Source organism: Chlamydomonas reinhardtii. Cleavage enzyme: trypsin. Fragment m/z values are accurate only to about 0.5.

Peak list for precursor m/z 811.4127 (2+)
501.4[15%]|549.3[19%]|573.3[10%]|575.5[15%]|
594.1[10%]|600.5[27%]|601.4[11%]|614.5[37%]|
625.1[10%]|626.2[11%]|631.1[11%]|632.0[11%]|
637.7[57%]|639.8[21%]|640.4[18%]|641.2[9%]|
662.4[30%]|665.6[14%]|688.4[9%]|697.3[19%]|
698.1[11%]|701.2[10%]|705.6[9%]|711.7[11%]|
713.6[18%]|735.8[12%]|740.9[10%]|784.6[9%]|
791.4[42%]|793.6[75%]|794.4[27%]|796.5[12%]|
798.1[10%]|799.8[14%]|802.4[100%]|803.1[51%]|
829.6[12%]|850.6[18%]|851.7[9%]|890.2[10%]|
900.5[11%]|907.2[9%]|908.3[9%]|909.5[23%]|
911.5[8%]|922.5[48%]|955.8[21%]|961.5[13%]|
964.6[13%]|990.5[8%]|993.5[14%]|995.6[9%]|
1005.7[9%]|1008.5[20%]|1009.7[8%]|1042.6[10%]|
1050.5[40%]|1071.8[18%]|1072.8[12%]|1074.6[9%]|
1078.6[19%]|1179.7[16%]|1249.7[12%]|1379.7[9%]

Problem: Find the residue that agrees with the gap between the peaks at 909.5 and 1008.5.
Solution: The separation is 99.0, consistent with valine (V) at residue mass 99.1.

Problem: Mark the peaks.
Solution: 501.4 -> y4; 575.5 -> y10++; 614.5 -> y5; 713.6 -> y6; 802.4 -> prec-H2O++; 850.6 -> y7; 851.7 -> y7 iso1; 909.5 -> b8; 964.6 -> y8; 990.5 -> b9-H2O; 1008.5 -> b9; 1009.7 -> b9 iso1; 1078.6 -> y9; 1249.7 -> b11

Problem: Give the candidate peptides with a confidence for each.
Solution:
* EVDEANNHVLQVVR, 0.99